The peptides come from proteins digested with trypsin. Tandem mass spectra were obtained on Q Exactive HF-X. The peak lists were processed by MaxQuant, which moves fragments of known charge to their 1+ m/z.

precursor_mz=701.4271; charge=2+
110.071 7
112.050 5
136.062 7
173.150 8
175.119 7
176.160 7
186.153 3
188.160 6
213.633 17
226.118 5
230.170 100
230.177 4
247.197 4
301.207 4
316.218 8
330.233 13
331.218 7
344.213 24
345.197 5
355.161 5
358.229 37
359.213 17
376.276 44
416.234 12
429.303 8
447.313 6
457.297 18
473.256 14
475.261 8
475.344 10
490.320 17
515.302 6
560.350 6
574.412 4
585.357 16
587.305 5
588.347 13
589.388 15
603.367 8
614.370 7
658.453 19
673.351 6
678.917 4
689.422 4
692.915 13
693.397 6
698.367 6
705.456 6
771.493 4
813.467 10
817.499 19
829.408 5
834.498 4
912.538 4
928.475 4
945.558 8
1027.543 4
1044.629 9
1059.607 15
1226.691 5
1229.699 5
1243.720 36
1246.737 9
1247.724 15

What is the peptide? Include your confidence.
(+229.16)-QVQN(+0.98)LVNK(+229.16) - 0.90

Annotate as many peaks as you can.
230.170 intact tag | 330.233 a1 | 358.229 b1 | 376.276 y1 | 429.303 a2 | 457.297 b2 | 490.320 y2 | 585.357 b3 | 589.388 y3 | 692.915 prec-NH3²⁺ | 813.467 b5 | 817.499 y5 | 912.538 b6 | 945.558 y6 | 1044.629 y7

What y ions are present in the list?
y1, y2, y3, y5, y6 and y7.

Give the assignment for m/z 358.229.
m/z 358.229: b1, the first residue (Q), charge 1+.